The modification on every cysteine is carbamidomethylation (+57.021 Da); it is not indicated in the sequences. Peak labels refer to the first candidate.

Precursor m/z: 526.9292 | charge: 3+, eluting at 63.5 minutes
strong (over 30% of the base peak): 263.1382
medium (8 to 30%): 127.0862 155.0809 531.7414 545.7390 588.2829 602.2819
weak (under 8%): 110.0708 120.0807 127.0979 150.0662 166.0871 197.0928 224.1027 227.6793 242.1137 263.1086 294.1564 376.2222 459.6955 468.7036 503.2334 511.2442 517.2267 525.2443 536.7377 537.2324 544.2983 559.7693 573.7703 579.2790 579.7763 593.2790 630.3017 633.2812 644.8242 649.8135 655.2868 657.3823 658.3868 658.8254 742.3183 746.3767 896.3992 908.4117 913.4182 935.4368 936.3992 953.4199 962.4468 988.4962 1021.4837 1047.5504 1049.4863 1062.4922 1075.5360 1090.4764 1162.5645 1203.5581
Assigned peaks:
110.0708: imm(H)
120.0807: imm(F)
127.0862: a2
155.0809: b2
166.0871: y1
224.1027: b3-H2O
242.1137: b3
263.1382: y2
294.1564: internal HVG
376.2222: y3
536.7377: b11-H2O++
545.7390: b11++
593.2790: b12-H2O++
602.2819: b12++
649.8135: b13-H2O++
658.8254: b13++
896.3992: b9
953.4199: b10
1090.4764: b11
1203.5581: b12
Top hit: GPSSEAMHVGHLIPF [secure, 99%]
Modified residues: none; Formula: C71H107N19O20S; Mass error: -0.2 ppm; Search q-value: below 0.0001; Species: Homo sapiens; Observed mass: 1577.766 Da; Termini: one end was not made by the enzyme; Order taken from the database: G1-P2, S4-V9

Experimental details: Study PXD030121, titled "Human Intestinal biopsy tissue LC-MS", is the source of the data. Sampled organism(s): Homo sapiens. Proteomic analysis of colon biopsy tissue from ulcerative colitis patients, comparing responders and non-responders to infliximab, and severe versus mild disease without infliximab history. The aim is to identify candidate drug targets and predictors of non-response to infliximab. Sample details: material: colon biopsy tissue; clinical group: severe ulcerative colitis; treatment: none (no infliximab history). Peptides were generated by digestion with trypsin. The spectra come from Orbitrap Exploris 480, and fragmentation was by HCD.